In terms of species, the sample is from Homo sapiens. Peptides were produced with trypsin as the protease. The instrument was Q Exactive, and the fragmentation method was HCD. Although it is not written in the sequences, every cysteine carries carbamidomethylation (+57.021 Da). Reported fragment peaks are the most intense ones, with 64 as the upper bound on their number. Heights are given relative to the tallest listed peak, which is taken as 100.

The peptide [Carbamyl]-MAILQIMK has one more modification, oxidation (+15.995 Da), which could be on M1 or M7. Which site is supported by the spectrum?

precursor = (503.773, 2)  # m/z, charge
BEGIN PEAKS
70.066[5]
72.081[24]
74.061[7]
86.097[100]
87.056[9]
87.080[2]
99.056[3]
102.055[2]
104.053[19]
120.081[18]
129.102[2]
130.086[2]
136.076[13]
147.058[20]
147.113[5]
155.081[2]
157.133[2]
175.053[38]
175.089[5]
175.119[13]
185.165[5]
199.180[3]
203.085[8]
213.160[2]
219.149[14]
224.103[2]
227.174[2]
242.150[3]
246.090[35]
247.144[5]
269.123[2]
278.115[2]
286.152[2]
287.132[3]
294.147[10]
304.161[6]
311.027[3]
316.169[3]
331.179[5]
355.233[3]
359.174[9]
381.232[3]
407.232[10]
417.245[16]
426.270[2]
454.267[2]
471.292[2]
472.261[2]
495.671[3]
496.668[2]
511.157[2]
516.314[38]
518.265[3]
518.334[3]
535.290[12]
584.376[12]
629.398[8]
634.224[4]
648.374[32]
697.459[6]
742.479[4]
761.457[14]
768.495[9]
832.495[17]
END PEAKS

The site turns out to be M7: [Carbamyl]-MAILQIM[Oxidation]K. The fragment evidence, b1 at 175.053, b2 at 246.090 and y5 at 648.374, agrees with M7 but not with M1.

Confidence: fairly high
Ion assignments: 86.10 (immonium L/I); 104.05 (immonium M); 129.10 (y1-H2O); 130.09 (y1-NH3); 147.06 (a1); 147.11 (y1); 175.05 (b1); 199.18 (int. IL-CO); 227.17 (int. IL); 242.15 (int. LQ); 246.09 (b2); 294.15 (y2); 331.18 (a3); 355.23 (int. ILQ); 359.17 (b3); 381.23 (y6^2); 407.23 (y3); 426.27 (int. AILQ); 471.29 (y4-CH4SO); 472.26 (b4); 518.27 (y4-NH3); 535.29 (y4); 584.38 (y5-CH4SO); 648.37 (y5); 697.46 (y6-CH4SO); 761.46 (y6); 768.50 (y7-CH4SO); 832.50 (y7)